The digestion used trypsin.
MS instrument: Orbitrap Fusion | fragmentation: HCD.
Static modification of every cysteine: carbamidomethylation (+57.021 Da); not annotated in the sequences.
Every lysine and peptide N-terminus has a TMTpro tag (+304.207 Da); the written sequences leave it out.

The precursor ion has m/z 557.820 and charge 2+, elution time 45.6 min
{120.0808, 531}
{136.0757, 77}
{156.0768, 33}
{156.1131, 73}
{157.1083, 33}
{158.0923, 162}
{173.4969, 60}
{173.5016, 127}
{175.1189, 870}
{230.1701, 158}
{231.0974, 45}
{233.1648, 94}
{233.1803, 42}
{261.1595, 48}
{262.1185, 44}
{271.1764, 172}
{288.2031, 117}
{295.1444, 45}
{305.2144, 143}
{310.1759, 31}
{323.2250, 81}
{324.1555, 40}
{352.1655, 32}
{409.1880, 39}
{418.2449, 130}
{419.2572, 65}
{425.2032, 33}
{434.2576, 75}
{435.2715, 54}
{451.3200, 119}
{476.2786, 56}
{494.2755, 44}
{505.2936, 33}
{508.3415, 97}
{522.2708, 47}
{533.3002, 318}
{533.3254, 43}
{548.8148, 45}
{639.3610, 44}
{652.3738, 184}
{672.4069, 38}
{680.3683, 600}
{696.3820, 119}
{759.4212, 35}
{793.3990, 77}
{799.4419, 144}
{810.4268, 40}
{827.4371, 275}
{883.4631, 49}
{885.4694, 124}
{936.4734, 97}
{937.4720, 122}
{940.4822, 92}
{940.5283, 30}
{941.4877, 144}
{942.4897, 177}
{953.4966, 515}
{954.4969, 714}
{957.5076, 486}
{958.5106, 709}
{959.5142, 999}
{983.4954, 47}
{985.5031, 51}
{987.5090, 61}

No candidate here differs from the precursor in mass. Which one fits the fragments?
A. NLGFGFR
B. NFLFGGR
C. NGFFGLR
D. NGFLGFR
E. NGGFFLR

The answer is E, NGGFFLR.

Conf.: 0.99
Assigned peaks: y1 at 175.1189 | b4 at 680.3683 | imm F at 120.0808 | b3 at 533.3002 | b5 at 827.4371 | a4 at 652.3738 | y2-NH3 at 271.1764 | y1-NH3 at 158.0923 | a5 at 799.4419 | intact tag at 305.2144 | y3-NH3 at 418.2449 | y6 at 696.3820 | y2 at 288.2031 | b1 at 419.2572 | b2 at 476.2786 | y3 at 435.2715 | prec-H2O 2+ at 548.8148 | int(GGF) at 262.1185 | y5 at 639.3610 | int(GGFF) at 409.1880 | y1-H2O at 157.1083 | int(GFF) at 352.1655 | b6 at 940.5283